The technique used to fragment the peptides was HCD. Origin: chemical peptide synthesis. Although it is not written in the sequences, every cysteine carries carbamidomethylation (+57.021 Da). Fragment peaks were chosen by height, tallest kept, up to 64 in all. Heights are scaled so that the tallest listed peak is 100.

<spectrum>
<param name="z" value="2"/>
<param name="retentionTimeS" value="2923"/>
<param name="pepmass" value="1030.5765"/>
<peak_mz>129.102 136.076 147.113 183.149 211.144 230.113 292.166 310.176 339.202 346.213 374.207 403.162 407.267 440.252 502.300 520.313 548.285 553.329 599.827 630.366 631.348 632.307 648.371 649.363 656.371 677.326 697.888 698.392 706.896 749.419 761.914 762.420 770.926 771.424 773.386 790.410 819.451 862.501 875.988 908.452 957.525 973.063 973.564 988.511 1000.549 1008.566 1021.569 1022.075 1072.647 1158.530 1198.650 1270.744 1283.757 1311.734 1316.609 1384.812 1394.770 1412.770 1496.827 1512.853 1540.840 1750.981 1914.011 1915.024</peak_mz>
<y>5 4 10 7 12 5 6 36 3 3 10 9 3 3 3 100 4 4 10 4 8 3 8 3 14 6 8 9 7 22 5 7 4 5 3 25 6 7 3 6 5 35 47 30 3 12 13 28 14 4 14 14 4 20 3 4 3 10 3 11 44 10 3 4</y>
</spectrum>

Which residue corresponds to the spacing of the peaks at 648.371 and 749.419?
Gap: 101.048 | Match: threonine (T) | Residue mass: 101.048

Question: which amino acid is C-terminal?
Lysine, written K.

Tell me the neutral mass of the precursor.
With 1.00728 as the proton mass, (m/z − 1.00728) × 2 = 2059.138 Da.

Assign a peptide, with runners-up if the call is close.
  DYLRELPTPLITQPLYK	99%

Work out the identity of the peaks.
520.31 y4
973.56 y16^2 iso1
1540.84 b13
310.18 y2
973.06 y16^2
988.51 b8
1022.08 parent-NH3^2
790.41 b6
749.42 y6
1311.73 b11
1072.65 y9
656.37 b11^2
1270.74 y11
1198.65 b10
1021.57 parent-H2O^2
211.14 int LP
1512.85 y13
147.11 y1
1750.98 b15
1412.77 b12
374.21 int PLY
599.83 b10^2
698.39 b12-H2O^2 iso1
697.89 b12-H2O^2
631.35 y5-NH3
648.37 y5
183.15 int LP-CO
706.90 b12^2
762.42 a6
862.50 y7
819.45 b14^2
292.17 y2-H2O
677.33 b5
129.10 y1-H2O
957.53 b16^2
761.91 b13-H2O^2
771.42 b13^2 iso1
230.11 int TQ
770.93 b13^2
548.29 b4
136.08 Imm-Y
773.39 b6-NH3
875.99 b15^2
440.25 int ITQP
339.20 int QPL
1394.77 b12-H2O
502.30 y4-H2O

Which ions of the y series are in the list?
y1, y2, y4, y5, y6, y7, y9, y11, y13 and y16.